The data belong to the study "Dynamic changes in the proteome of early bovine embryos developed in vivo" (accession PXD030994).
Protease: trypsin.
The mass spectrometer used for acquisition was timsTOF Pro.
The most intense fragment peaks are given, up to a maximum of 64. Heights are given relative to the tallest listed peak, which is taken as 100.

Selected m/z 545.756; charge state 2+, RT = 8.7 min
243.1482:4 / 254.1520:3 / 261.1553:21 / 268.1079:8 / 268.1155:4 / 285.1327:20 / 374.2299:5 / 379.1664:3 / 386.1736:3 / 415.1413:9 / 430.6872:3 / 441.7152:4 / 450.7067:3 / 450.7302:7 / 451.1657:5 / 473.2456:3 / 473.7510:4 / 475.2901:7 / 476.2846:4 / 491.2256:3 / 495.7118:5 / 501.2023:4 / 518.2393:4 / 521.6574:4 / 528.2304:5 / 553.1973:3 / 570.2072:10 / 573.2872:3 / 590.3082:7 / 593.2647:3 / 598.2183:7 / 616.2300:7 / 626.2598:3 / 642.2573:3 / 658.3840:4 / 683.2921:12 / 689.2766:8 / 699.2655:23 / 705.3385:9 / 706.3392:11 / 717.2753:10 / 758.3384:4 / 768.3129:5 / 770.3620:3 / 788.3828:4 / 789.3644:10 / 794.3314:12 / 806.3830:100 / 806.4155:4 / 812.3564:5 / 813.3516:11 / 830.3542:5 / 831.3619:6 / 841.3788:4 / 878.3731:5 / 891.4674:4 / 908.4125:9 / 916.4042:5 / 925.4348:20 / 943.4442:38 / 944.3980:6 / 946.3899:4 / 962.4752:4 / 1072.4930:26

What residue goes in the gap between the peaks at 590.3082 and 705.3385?
Delta = 115.0303; match: aspartate (D) (residue mass 115.0269).

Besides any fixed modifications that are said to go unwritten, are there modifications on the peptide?
No modifications to list.

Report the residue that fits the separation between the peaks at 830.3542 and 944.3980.
The step is 114.0438; asparagine (N) has residue mass 114.0429 and matches it.

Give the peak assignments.
| m/z | ion |
|---|---|
| 261.1553 | y2+ |
| 374.2299 | y3+ |
| 475.2901 | y4+ |
| 590.3082 | y5+ |
| 705.3385 | y6+ |
| 806.3830 | y7+ |
| 943.4442 | y8+ |
| 285.1327 | b2+ |
| 386.1736 | b3+ |
| 501.2023 | b4+ |
| 616.2300 | b5+ |
| 717.2753 | b6+ |
| 830.3542 | b7+ |
| 944.3980 | b8+ |
| 573.2872 | y5-NH3+ |
| 788.3828 | y7-H2O+ |
| 789.3644 | y7-NH3+ |
| 925.4348 | y8-H2O+ |
| 598.2183 | b5-H2O+ |
| 699.2655 | b6-H2O+ |
| 812.3564 | b7-H2O+ |
| 916.4042 | a8+ |

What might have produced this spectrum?
FHTDDTINK - high, 99%

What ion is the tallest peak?
m/z 806.3830 = y7+; the last 7 residues (TDDTINK), charge 1+.

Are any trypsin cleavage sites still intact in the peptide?
It has none.

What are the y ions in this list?
y2, y3, y4, y5, y6, y7 and y8.

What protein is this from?
Metalloendopeptidase (TLL2, F1MF35), residues 992 to 1000.